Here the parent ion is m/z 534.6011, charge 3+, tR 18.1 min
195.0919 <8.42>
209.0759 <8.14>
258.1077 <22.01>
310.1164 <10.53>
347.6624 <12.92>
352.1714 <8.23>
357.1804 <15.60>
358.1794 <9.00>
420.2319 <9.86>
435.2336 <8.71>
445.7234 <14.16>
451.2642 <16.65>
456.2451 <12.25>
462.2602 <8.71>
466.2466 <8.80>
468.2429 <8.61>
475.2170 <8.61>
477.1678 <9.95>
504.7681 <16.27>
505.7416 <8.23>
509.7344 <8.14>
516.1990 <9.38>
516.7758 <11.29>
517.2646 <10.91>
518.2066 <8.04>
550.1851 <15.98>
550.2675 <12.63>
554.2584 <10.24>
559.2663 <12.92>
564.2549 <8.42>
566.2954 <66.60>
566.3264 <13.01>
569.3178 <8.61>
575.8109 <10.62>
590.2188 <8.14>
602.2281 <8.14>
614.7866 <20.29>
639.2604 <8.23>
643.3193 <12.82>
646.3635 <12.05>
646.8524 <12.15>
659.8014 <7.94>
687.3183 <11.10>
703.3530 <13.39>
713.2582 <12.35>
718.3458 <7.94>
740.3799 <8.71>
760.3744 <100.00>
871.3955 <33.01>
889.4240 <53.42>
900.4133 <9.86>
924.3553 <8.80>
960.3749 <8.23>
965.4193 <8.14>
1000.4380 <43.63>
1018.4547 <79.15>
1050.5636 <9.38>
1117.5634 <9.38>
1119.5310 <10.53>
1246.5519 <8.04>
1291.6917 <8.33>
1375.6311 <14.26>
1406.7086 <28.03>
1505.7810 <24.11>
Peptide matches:
1. KVGAEVEEGHDYIR, firm, 99%
Molecular formula: C69H108N20O24 | Precursor mass error: -1.9 ppm | Backbone bonds with an ion: 8 of 13 | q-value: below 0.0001 | Protein match: 3-phosphoshikimate 1-carboxyvinyltransferase (aroA, P0A6D4) | Position in protein: 354-367 | Species: Escherichia coli | Precursor neutral mass: 1600.781 Da | Order not shown by the fragments: K1-A4, Y12-R14
Assignments: 258.11 (int(GAE)); 310.12 (int(GHD)); 451.26 (y3); 468.24 (b5-NH3); 509.73 (y8²⁺); 550.27 (y9-H2O²⁺); 559.27 (y9²⁺); 566.30 (y4); 566.33 (b6-H2O); 614.79 (y10-H2O²⁺); 703.35 (y5); 760.37 (y6); 871.40 (y7-H2O); 889.42 (y7); 1000.44 (y8-H2O); 1018.45 (y8); 1246.55 (y10)

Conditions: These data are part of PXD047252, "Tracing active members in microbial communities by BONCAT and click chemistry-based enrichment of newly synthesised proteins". The study covers Saccharomyces cerevisiae and Escherichia coli str. K-12 substr. W3110. Conditions of this sample: extract: newly synthesised protein eluate (amino acid-blocked streptavidin beads). Proteolytic enzyme: trypsin. The instrument used was Bruker Daltonics timsTOF series.